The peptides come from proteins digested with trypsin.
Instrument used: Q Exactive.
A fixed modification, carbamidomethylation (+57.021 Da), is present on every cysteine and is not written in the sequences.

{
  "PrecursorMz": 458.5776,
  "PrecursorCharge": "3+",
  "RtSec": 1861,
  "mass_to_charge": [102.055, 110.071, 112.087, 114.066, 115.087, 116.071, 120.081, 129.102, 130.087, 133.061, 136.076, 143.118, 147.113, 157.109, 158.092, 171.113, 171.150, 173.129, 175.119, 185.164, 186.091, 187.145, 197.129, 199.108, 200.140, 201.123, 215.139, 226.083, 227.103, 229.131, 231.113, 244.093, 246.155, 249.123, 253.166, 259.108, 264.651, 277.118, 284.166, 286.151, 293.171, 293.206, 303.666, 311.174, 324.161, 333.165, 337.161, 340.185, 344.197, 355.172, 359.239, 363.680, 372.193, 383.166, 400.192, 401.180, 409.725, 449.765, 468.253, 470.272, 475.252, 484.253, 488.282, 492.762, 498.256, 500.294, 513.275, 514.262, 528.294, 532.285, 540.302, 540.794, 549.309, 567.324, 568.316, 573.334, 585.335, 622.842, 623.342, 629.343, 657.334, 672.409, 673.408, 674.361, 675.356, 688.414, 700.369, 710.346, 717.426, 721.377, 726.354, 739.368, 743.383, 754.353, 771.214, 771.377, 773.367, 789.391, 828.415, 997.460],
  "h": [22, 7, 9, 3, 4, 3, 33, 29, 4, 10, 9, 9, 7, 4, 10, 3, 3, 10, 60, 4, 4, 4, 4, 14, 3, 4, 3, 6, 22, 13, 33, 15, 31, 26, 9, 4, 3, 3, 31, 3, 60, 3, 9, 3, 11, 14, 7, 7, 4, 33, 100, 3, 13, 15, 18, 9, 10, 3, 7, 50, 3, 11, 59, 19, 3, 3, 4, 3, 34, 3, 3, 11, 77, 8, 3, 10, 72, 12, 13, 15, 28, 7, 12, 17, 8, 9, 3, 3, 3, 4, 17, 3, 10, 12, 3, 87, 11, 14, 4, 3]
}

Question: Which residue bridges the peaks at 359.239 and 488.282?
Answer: Gap of 129.043 observed, consistent with residue mass 129.043 for glutamate (E).

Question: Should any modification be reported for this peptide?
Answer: The answer is no.

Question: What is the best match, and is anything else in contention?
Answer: EFLRENPEIAR, probability 99%

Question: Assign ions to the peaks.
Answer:
ion	m/z
y1	175.119
y2	246.155
y3	359.239
y4	488.282
y5	585.335
y5^2	293.171
y7	828.415
y8^2	492.762
y9^2	549.309
y10^2	622.842
b2	277.118
b6	789.391
y1-H2O	157.109
y1-NH3	158.092
y2-NH3	229.131
y4-H2O	470.272
y5-H2O	567.324
y5-H2O^2	284.166
y8-NH3^2	484.253
y9-H2O^2	540.302
y9-NH3^2	540.794
b2-H2O	259.108
b3-H2O	372.193
b4-H2O	528.294
b4-H2O^2	264.651
b5-H2O	657.334
b6-H2O	771.377
a1	102.055
a2	249.123
int(PE-CO)	199.108
int(EN-H2O)	226.083
int(PE)	227.103
int(EN)	244.093
int(RE)	286.151
int(PEI)	340.185
int(REN)	400.192
int(LREN)	513.275
immonium R-NH3	112.087
immonium F	120.081
y10^2 iso1	623.342

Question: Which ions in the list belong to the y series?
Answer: y1, y2, y3, y4, y5, y7, y8, y9 and y10.

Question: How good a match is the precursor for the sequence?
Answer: The error is +0.8 ppm relative to the theoretical m/z of 458.5772.

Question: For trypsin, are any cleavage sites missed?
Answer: Yes, 1: after R4.

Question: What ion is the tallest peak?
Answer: Peak at m/z 359.239, assigned y3: the last 3 residues (IAR), charge 1+.